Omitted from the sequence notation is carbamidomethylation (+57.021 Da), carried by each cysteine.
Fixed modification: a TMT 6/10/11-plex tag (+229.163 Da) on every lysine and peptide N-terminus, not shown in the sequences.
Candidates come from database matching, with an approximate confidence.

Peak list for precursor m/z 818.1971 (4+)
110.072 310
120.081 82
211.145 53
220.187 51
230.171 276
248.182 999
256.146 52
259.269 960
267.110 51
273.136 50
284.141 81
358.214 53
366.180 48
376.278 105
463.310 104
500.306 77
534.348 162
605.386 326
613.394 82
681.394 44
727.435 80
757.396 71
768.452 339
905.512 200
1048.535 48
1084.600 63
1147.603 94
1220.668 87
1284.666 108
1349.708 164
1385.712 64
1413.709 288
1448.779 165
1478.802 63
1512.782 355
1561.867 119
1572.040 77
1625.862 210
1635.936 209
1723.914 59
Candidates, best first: {"GNVINM[+15.9949]SSVHEVIPWPLFVHYAASK": 0.99}
Modifications: oxidation on M6 | Monoisotopic mass: 3268.7473 Da | Precursor error: +3.7 ppm | Explained intensity: 62% | Bonds covered: 16 of 24 | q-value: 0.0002 | Measured neutral mass: 3268.759 Da | Stretches of unproven order: G1-V3, M6-S8, P14-W15, P16-V19
Fragment matches:
| m/z | ion |
|---|---|
| 110.072 | H immonium |
| 120.081 | F immonium |
| 211.145 | int(IP) |
| 230.171 | cleaved tag |
| 256.146 | int(PW-CO) |
| 267.110 | int(HE) |
| 284.141 | int(PW) |
| 358.214 | int(PLF) |
| 366.180 | int(VHE) |
| 376.278 | y1+ |
| 463.310 | y2+ |
| 500.306 | b3+ |
| 534.348 | y3+ |
| 605.386 | y4+ |
| 613.394 | b4+ |
| 681.394 | y10++ |
| 727.435 | b5+ |
| 768.452 | y5+ |
| 905.512 | y6+ |
| 1048.535 | b8+ |
| 1147.603 | b9+ |
| 1220.668 | b10-CH4SO+ |
| 1284.666 | b10+ |
| 1349.708 | b11-CH4SO+ |
| 1385.712 | a11+ |
| 1413.709 | b11+ |
| 1448.779 | b12-CH4SO+ |
| 1512.782 | b12+ |
| 1561.867 | b13-CH4SO+ |
| 1625.862 | b13+ |

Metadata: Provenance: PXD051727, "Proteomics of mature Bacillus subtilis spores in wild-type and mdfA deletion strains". The sample comes from Bacillus subtilis PY79. Sample details: strain: PY79; material: mature spores; extract: high pH reversed-phase peptide fraction; fraction: 8. Cleavage enzyme: trypsin. Instrument: Orbitrap Fusion.